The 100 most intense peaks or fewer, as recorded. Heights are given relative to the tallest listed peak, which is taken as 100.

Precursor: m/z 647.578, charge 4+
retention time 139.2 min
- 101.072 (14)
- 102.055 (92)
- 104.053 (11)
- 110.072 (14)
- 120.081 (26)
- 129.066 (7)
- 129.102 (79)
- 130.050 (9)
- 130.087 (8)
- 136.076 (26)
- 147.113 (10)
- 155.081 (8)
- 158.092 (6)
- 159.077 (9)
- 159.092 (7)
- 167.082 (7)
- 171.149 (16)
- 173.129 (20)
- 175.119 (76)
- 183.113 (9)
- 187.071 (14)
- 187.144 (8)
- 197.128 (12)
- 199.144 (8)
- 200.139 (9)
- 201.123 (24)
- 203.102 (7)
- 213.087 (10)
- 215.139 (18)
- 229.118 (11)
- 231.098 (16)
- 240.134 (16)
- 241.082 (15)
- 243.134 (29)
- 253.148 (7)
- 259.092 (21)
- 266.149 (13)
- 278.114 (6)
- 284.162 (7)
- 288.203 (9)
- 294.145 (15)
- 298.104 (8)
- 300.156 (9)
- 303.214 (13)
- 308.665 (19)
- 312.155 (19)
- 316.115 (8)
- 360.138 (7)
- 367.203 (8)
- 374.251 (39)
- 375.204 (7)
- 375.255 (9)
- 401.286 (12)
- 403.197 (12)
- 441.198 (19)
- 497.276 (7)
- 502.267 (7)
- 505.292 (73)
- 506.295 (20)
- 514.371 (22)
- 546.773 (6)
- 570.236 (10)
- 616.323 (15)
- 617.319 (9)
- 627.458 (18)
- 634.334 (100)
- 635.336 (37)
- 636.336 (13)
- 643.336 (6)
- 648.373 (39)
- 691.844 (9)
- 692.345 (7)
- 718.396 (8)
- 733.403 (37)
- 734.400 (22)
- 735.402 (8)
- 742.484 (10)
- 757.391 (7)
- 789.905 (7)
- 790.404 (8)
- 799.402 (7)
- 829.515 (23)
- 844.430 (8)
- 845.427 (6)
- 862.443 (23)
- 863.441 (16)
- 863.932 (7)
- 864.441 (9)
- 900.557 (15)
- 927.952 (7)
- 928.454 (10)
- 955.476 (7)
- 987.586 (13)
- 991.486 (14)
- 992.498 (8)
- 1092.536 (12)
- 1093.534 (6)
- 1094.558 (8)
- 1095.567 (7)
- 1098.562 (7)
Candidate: (-17.03)-QSLEEQKKLEGELTEEVEMAKR
Estimated confidence: 0.99
Calculated mass: 2586.2847 Da; Explained intensity: 54%; Cleavages seen: 13 of 21; Organism: Homo sapiens
Matched peaks: 101.072 (Q immonium), 102.055 (E immonium), 104.053 (M immonium), 158.092 (y1-NH3), 175.119 (y1), 253.148 (y4^2+), 284.162 (a3), 294.145 (b3-H2O), 298.104 (internal EGE-H2O), 300.156 (internal LEG), 303.214 (y2), 308.665 (y5-H2O^2+), 312.155 (b3), 316.115 (internal EGE), 360.138 (internal TEE), 367.203 (y6^2+), 374.251 (y3), 375.255 (y3 13C), 441.198 (b4), 505.292 (y4), 506.295 (y4 13C), 546.773 (y9^2+), 570.236 (b5), 616.323 (y5-H2O), 634.334 (y5), 635.336 (y5 13C), 636.336 (y5 13C2), 691.844 (b12^2+), 692.345 (b12^2+ 13C), 733.403 (y6), 734.400 (y6 13C), 735.402 (y6 13C2), 789.905 (b14-H2O^2+), 790.404 (b14-H2O^2+ 13C), 844.430 (y7-H2O), 845.427 (y7-H2O 13C), 862.443 (y7), 863.441 (y7 13C), 864.441 (y7 13C2), 927.952 (b16^2+), 928.454 (b16^2+ 13C), 991.486 (y8), 992.498 (y8 13C), 1092.536 (y9), 1093.534 (y9 13C)

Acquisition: Sampled organism(s): Homo sapiens. Sample conditions: material: peripheral blood mononuclear cells; treatment: inflammatory stimulation; extract: nuclear proteins; method: Q Exactive LC-MS/MS. Protease for the digest: trypsin. Fragmented using HCD.